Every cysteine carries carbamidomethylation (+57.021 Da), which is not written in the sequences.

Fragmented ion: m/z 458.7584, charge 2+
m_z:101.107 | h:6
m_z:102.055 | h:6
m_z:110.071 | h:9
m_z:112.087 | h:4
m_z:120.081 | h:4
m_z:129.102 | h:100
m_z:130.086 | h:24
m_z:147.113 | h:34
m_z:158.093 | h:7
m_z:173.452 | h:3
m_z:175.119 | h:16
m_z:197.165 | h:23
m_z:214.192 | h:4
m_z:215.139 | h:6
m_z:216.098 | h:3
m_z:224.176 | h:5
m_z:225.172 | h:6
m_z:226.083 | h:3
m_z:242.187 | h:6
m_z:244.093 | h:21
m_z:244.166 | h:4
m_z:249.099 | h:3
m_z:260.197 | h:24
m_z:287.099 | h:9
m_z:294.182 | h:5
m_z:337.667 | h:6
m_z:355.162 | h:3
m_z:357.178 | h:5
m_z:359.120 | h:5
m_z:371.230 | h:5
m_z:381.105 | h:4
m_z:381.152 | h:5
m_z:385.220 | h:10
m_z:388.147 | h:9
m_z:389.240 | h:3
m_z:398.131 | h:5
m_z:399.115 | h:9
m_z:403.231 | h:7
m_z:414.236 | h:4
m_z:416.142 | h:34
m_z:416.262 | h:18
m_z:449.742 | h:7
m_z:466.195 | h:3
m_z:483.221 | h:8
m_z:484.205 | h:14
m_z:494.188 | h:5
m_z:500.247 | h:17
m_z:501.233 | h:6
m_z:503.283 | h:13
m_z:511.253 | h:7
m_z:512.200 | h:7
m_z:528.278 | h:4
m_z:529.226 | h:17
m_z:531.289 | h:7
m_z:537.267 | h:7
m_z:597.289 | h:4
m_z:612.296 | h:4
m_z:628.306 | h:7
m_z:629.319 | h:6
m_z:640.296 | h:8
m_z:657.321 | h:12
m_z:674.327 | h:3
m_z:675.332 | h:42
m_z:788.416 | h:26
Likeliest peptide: KIGDNEIK (0.99)
Elemental formula: C39H69N11O14 | Monoisotopic mass: 915.5025 Da | Mass error: -0.3 ppm | Bond coverage: 6 of 7 | From protein: Pyrrolidone-carboxylate peptidase (pcp, D5RFM0) | Measured neutral mass: 915.502 Da
Assignments:
* 101.107 = a1+
* 102.055 = immonium E
* 129.102 = y1-H2O+
* 130.086 = y1-NH3+
* 147.113 = y1+
* 214.192 = a2+
* 224.176 = b2-H2O+
* 242.187 = b2+
* 260.197 = y2+
* 287.099 = internal GDN
* 357.178 = internal NEI
* 359.120 = internal DNE
* 371.230 = y3-H2O+
* 389.240 = y3+
* 414.236 = b4+
* 416.142 = internal GDNE
* 503.283 = y4+
* 511.253 = b5-NH3+
* 528.278 = b5+
* 640.296 = b6-NH3+
* 657.321 = b6+
* 675.332 = y6+
* 788.416 = y7+

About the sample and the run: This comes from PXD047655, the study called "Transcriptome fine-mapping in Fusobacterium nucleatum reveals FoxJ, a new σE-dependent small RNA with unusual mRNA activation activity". In terms of species, the sample is from Fusobacterium nucleatum subsp. nucleatum ATCC 23726. Recorded for this sample: strain: ATCC 23726; material: cells; genome: NZ_CP028109.1. Digest: trypsin. Recorded with HCD fragmentation (instrument: Orbitrap Fusion).